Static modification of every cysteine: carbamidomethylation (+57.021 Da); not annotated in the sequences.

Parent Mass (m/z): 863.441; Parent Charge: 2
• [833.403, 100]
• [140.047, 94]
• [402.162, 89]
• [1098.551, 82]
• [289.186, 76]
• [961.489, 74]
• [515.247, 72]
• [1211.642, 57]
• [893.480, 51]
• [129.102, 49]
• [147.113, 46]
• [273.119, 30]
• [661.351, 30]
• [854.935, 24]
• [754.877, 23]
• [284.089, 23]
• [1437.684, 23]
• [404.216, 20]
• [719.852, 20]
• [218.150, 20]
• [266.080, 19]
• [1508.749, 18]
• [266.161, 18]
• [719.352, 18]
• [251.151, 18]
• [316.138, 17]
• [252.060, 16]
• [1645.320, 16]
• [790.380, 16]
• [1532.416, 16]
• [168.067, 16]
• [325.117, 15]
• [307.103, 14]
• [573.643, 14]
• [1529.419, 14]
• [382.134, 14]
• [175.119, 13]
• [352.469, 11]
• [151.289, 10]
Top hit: SGQEIIHKGDSAVDAAK
Est. probability: 0.99
Formula: C72H120N22O27 | Calculated mass: 1724.8693 Da | Bond coverage: 11 of 16 | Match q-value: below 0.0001 | Source protein: NADH dehydrogenase [ubiquinone] iron-sulfur protein 4, mitochondrial (NEMVEDRAFT_v1g236104, A7SYP5) | Protein positions: 31-47 | Species: Nematostella vectensis | Observed mass: 1724.867 Da | Stretches of unproven order: S1-Q3, G9-D10, S11-V13
Fragment assignments: 147.113 = y1, 218.150 = y2, 289.186 = y3, 404.216 = y4, 661.351 = y7, 833.403 = y9, 961.489 = y10, 1098.551 = y11, 1211.642 = y12, 273.119 = b3, 402.162 = b4, 515.247 = b5, 893.480 = b8, 1437.684 = b14, 719.352 = b14²⁺, 1508.749 = b15, 754.877 = b15²⁺, 790.380 = b16²⁺, 129.102 = y1-H2O, 854.935 = precursor-NH3²⁺, 251.151 = int(IH), 266.161 = int(HK), 719.852 = b14²⁺+i

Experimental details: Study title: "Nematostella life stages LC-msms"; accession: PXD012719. Source species: Nematostella vectensis. Digestion of the proteins employed trypsin. MS instrument: Q Exactive | fragmentation: HCD.